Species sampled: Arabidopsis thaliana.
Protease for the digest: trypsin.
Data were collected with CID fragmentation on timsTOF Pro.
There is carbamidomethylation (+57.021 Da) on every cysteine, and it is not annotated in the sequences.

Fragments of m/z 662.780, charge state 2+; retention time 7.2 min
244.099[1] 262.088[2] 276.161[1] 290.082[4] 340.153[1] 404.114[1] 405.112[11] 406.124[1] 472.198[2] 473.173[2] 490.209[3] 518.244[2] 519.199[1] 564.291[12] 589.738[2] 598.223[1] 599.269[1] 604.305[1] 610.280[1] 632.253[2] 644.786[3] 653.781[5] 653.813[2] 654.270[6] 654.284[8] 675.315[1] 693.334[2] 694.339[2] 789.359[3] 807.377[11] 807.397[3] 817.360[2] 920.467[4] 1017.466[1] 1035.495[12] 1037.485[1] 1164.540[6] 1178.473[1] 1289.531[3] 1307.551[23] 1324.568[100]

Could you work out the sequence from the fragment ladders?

The neutral mass calculated from the precursor m/z 662.780 and charge 2+ is 1323.545 Da.

y series, read from the C-terminus, starting from water plus a proton (19.018):
y2 276.161: +257.143 = possibly E + K, or R + T
y4 564.291: +288.130 = possibly C(+57.02) + K
y5 693.334: +129.043 = E
y6 807.377: +114.043 = N
y7 920.467: +113.090 = L/I
y8 1035.495: +115.028 = D
y9 1164.540: +129.045 = E
Mass difference, last y ion to MH+: 160.01 = C(+57.02)

b series, N-terminal residue first, counted from a proton (1.007):
b2 290.082: +289.075 = possibly C(+57.02) + E
b3 405.112: +115.030 = D
b5 632.253: +227.141 = possibly A + R, or L/I + N, or Q + V
b ion 1178.473: +546.220 = residues left unassigned
Remainder from the last b ion to MH+ minus water: 128.07 = K

b 1178.473 plus y 276.161 differs from the neutral mass plus two protons by 129.07 = E

Partial sequence: CEDLNE{288.130}EK. Mass does not tell L from I, so L stands for either.

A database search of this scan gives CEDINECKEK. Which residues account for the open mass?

C[+57.0215]K accounts for the 288.130 gap (calc. 288.126).
Its calculated mass is 1323.544 Da, and the precursor gives 1323.545.

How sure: 0.99
Peaks accounted for: 262.088 a2, 276.161 y2, 290.082 b2, 405.112 b3, 518.244 y8²⁺, 564.291 y4, 589.738 b9²⁺, 632.253 b5, 653.781 precursor-H2O²⁺, 654.270 precursor-NH3²⁺, 675.315 y5-H2O, 693.334 y5, 789.359 y6-H2O, 807.377 y6, 920.467 y7, 1035.495 y8, 1164.540 y9, 1178.473 b9, 1324.568 precursor